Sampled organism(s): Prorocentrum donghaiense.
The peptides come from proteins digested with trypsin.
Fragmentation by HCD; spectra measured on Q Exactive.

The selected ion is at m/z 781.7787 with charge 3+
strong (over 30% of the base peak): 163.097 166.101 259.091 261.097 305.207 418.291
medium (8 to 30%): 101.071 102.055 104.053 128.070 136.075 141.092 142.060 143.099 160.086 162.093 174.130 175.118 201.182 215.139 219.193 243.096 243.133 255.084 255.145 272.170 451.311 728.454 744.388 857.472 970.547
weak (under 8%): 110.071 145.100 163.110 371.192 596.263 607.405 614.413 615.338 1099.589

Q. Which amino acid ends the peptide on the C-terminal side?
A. Arginine, symbol R.

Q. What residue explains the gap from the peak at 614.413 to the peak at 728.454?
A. The separation is 114.041, consistent with asparagine (N) at residue mass 114.043.

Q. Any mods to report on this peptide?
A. Yes, an iTRAQ 8-plex tag on the N-terminus.

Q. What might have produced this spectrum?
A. (+304.21)-LPVNFQQLELIEETLPR (prob. 99%)

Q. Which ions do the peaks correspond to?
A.
- immonium Q, 101.071
- immonium E, 102.055
- y1+, 175.118
- y2-NH3+, 255.145
- y2+, 272.170
- int QLE, 371.192
- b1+, 418.291
- b3+, 614.413
- y5+, 615.338
- b4+, 728.454
- y6+, 744.388
- y7+, 857.472
- y8+, 970.547
- y9+, 1099.589